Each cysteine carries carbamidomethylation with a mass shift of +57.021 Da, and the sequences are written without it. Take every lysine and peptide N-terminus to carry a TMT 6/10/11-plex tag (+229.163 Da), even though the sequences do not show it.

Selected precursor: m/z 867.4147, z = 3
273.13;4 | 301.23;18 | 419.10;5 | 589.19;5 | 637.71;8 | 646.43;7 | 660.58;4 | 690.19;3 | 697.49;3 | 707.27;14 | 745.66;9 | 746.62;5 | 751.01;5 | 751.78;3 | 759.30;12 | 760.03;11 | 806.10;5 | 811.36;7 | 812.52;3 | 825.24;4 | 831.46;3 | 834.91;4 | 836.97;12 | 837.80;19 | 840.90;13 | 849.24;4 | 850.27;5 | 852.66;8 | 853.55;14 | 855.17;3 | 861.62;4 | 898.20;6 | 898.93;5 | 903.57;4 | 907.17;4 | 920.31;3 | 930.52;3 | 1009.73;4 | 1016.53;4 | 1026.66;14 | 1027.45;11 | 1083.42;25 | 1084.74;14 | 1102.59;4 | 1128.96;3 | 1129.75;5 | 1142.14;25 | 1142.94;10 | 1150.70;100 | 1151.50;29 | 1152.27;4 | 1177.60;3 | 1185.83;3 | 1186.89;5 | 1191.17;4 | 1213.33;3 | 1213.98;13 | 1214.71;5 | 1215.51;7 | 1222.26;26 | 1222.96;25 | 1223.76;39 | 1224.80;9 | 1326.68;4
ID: APNGQNFCRNEYNVTGLCTR
Assignment confidence: very high
Mods: only the fixed ones
Elemental formula: C105[13C]4H171N34[15N]O35S2
Monoisotopic mass: 2599.2223 Da
Precursor error: -0.0 ppm
Matched intensity: 39%
Cleavages seen: 10 of 19
Protein match: Protein MAK16 (MAK16, P10962)
Residues: 21-40
Organism: Saccharomyces cerevisiae
Stretches of unproven order: P2-G4, F7-R9, N10-E11, N13-V14, T15-G16, L17-T19
What each peak is: 273.13 -> a1 | 301.23 -> b1 | 419.10 -> y3-NH3 | 589.19 -> y5-NH3 | 637.71 -> b9(2+) | 697.49 -> b5 | 707.27 -> y6 | 759.30 -> b11(2+) | 811.36 -> b6 | 812.52 -> b6+i | 840.90 -> b12(2+) | 920.31 -> y8 | 1016.53 -> y16(2+) | 1026.66 -> b16(2+) | 1083.42 -> y9 | 1150.70 -> y19(2+) | 1213.98 -> b19(2+) | 1326.68 -> y11

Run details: The sample was sourced from Saccharomyces cerevisiae. Sample conditions: run type: fraction series; method: TMT 2-plex, multinotch SPS-MS3, Orbitrap Fusion; fraction: super-fraction 12. Fragment masses are of low resolution, good to about 0.5 m/z.